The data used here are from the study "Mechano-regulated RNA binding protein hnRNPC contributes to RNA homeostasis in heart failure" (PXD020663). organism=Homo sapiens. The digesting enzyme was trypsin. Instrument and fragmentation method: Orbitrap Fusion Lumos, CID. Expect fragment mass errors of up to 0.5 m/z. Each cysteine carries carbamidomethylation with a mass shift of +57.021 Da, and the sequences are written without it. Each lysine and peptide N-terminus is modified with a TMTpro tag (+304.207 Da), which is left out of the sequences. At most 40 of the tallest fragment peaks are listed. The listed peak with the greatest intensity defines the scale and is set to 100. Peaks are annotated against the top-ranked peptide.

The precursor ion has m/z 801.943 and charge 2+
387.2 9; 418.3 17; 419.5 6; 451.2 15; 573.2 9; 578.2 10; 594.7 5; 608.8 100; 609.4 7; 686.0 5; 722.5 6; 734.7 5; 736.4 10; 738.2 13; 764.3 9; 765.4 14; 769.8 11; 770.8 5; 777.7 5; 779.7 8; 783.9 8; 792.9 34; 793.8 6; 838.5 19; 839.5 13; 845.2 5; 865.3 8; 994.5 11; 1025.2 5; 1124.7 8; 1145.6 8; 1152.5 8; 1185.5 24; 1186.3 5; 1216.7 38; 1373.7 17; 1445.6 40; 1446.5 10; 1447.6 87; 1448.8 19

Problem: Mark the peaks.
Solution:
451.2,y1+
609.4,y3+
738.2,y4+
1025.2,y6+
1185.5,y7+
418.3,b1+
578.2,b2+
764.3,b3+
865.3,b4+
994.5,b5+
1152.5,b7+
736.4,a3+
792.9,parent-H2O++
1186.3,y7+ isotope

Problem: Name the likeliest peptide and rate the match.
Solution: LCWTESAK
Confidence: firm, 99%

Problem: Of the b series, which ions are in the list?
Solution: b1, b2, b3, b4, b5 and b7.

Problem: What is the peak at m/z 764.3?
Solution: m/z 764.3 is b3+: the first 3 residues (LCW), charge 1+.

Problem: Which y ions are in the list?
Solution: y1, y3, y4, y6 and y7.

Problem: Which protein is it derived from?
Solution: Amine oxidase [flavin-containing] B (MAOB, P27338), residues 155 to 162.